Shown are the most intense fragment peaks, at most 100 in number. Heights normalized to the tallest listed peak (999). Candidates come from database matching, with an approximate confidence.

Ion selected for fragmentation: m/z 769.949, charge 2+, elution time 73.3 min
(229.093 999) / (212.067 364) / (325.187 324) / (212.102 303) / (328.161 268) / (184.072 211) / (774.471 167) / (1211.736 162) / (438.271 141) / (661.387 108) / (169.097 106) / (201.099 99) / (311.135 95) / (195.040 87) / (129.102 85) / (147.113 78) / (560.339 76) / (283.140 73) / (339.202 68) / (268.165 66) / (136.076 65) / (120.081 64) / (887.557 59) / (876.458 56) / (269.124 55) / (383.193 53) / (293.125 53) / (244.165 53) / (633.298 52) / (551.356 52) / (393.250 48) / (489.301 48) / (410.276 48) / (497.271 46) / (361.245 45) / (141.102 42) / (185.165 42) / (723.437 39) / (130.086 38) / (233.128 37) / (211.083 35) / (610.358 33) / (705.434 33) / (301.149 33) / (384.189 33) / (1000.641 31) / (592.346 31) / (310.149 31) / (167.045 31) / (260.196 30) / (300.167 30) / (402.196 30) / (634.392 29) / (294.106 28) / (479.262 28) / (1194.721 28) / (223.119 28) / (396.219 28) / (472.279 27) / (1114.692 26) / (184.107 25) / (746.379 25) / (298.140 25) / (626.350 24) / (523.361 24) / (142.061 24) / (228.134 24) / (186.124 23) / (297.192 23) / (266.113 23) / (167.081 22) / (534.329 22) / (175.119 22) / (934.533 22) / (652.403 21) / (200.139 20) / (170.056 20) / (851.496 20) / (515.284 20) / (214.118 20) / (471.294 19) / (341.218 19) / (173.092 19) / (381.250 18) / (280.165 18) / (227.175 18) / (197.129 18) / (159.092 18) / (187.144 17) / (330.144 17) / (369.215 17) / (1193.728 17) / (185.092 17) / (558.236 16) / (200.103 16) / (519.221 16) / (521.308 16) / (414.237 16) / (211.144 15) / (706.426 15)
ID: NNVPNLILTAQTIK
Estimated probability: 0.99
Lower-ranked matches: nothing close
Mods: none
Formula: C68H119N19O21
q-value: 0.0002
Species: Treponema denticola
Observed mass: 1537.883 Da
Stretches of unproven order: none
Explained peaks:
147.113: y1
260.196: y2
361.245: y3
489.301: y4
560.339: y5
661.387: y6
774.471: y7
887.557: y8
1000.641: y9
1114.692: y10
1211.736: y11
229.093: b2
328.161: b3
129.102: y1-H2O
130.086: y1-NH3
471.294: y4-H2O
472.279: y4-NH3
1193.728: y11-H2O
211.083: b2-H2O
212.067: b2-NH3
310.149: b3-H2O
311.135: b3-NH3
201.099: a2
300.167: a3
173.092: int(TA)
184.107: int(PN-CO)
186.124: int(NV-CO)
197.129: int(VP)
200.103: int(AQ)
200.139: int(NL-CO)
212.102: int(PN)
214.118: int(NV)
227.175: int(LI)
228.134: int(NL)
283.140: int(TAQ-H2O)
301.149: int(TAQ)
325.187: int(PNL)
341.218: int(NLI)
402.196: int(TAQT)
414.237: int(LTAQ)
438.271: int(PNLI)
551.356: int(PNLIL)
652.403: int(PNLILT)

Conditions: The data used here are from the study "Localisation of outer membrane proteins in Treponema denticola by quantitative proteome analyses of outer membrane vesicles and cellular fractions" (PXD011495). The sample was prepared from Treponema denticola ATCC 35405. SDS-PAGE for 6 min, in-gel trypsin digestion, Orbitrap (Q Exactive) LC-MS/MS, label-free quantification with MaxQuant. Experimental condition: strain: ATCC 35405. Digestion protease: trypsin. Acquisition instrument: Q Exactive.